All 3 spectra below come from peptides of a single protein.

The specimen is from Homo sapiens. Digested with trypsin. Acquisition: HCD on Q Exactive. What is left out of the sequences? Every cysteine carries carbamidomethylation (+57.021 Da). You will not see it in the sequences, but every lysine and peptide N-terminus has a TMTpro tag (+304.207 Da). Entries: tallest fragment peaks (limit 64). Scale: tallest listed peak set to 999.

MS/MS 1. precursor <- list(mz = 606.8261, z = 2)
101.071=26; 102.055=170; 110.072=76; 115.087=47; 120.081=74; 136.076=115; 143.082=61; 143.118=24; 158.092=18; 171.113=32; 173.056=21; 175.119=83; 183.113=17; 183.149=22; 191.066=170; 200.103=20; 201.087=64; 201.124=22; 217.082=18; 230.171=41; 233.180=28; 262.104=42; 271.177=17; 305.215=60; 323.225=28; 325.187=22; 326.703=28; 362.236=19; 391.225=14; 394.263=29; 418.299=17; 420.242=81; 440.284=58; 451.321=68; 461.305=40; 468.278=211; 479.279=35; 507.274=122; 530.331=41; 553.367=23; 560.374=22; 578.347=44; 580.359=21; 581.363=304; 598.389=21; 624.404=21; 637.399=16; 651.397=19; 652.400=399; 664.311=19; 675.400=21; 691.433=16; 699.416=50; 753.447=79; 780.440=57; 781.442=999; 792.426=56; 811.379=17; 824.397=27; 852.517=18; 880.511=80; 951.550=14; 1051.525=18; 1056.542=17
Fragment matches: 102.055 immonium E | 115.087 internal AA-CO | 136.076 immonium Y | 143.082 internal AA | 143.118 internal VA-CO | 171.113 internal VA | 173.056 y2-H2O | 191.066 y2 | 200.103 internal AAG | 201.087 internal AE | 262.104 y3 | 305.215 intact tag | 440.284 a1 | 468.278 b1 | 553.367 a2 | 581.363 b2 | 624.404 a3 | 652.400 b3 | 753.447 a4 | 781.442 b4 | 852.517 a5 | 880.511 b5 | 951.550 b6
Best match: YLAEVAAGD
Conf.: 99%

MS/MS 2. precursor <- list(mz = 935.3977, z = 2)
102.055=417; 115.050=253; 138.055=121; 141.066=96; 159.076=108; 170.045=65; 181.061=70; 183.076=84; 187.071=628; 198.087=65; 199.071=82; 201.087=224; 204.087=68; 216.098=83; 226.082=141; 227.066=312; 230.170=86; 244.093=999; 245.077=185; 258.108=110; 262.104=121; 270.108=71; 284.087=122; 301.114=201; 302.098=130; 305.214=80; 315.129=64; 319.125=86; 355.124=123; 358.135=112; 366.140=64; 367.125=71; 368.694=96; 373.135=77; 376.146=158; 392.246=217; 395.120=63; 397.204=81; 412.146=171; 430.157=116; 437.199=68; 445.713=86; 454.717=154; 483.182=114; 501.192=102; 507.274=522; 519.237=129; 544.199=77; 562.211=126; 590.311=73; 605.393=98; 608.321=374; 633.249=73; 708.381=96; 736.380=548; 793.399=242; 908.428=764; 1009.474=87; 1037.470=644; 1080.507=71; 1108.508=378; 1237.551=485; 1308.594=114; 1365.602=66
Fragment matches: 102.055 immonium E | 115.050 y1-H2O | 159.076 internal GE-CO | 183.076 internal EA-H2O | 187.071 internal GE | 201.087 internal EA | 244.093 y2-H2O | 245.077 y2-NH3 | 258.108 internal EAG | 262.104 y2 | 301.114 y3-H2O | 302.098 y3-NH3 | 305.214 intact tag | 315.129 internal AGEG | 319.125 y3 | 358.135 y4-H2O | 373.135 internal GDEA | 376.146 y4 | 392.246 b1 | 430.157 internal QGDE | 507.274 b2 | 544.199 y6-H2O | 562.211 y6 | 590.311 b3-H2O | 608.321 b3 | 633.249 y7 | 708.381 a4 | 736.380 b4 | 793.399 b5 | 908.428 b6 | 1009.474 a7 | 1037.470 b7 | 1080.507 a8 | 1108.508 b8 | 1237.551 b9 | 1308.594 b10 | 1365.602 b11
Best match: SDTQGDEAEAGEGGEN
Conf.: 99%

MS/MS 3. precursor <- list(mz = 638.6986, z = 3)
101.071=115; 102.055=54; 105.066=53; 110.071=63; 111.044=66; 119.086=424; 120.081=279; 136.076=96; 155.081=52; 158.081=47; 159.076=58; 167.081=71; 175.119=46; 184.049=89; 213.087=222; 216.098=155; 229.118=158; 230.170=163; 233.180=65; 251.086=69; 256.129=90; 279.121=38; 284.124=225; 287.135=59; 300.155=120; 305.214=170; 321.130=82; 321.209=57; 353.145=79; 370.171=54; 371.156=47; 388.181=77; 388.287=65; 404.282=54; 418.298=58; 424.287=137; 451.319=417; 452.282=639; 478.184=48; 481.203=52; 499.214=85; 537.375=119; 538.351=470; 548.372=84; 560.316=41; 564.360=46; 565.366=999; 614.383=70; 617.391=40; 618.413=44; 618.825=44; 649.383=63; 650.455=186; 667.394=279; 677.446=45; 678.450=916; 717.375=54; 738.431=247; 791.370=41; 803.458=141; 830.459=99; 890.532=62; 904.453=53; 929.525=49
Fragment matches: 101.071 immonium Q | 102.055 immonium E | 120.081 immonium F | 159.076 internal AS | 213.087 internal PN(+0.98) | 216.098 internal SQ | 284.124 internal PN(+0.98)A | 287.135 internal ASQ | 305.214 intact tag | 371.156 internal PN(+0.98)AS | 424.287 a1 | 451.319 y1 | 452.282 b1 | 499.214 internal PN(+0.98)ASQ | 537.375 a2 | 538.351 y2 | 565.366 b2 | 618.825 y9(2+) | 649.383 y3-H2O | 650.455 a3 | 667.394 y3 | 678.450 b3 | 738.431 y4 | 890.532 b5
Best match: FLIPN(+0.98)ASQAESK
Conf.: 95%

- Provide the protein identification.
  14-3-3 protein zeta/delta (YWHAZ, P63104).

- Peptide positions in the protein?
  FLIPNASQAESK (104-115), YLAEVAAGD (128-136), SDTQGDEAEAGEGGEN (230-245).

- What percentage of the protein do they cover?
  37/245 residues (15%).